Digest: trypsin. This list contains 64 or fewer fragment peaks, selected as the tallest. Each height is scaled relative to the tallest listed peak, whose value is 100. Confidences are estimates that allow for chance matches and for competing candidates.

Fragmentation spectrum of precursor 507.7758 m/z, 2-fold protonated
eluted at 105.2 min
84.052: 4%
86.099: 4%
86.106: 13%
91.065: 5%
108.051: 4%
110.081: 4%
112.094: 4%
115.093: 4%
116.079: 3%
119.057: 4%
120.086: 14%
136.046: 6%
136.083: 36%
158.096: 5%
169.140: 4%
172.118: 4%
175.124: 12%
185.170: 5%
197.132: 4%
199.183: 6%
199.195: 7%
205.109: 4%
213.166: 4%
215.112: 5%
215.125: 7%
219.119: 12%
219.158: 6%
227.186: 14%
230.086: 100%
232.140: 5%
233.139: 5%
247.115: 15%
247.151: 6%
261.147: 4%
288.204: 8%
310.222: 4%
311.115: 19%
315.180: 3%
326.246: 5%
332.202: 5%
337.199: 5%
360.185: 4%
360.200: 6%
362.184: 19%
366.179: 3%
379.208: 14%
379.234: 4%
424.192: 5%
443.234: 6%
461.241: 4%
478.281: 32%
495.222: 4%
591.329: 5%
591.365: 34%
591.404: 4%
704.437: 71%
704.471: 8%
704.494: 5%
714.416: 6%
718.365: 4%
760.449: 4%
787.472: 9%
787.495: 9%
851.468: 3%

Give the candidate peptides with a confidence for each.
YM(ox)LLVFGR
ID confidence: 99%

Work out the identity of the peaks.
immonium L/I at 86.099 | y1-NH3 at 158.096 | y1 at 175.124 | y2-NH3 at 215.112 | y2 at 232.140 | b2 at 311.115 | int(LLV) at 326.246 | b3-CH4SO at 360.200 | y3-NH3 at 362.184 | y3 at 379.208 | b3 at 424.192 | y4-NH3 at 461.241 | y4 at 478.281 | y5 at 591.365 | y6 at 704.437 | y7-CH4SO at 787.495 | y7 at 851.468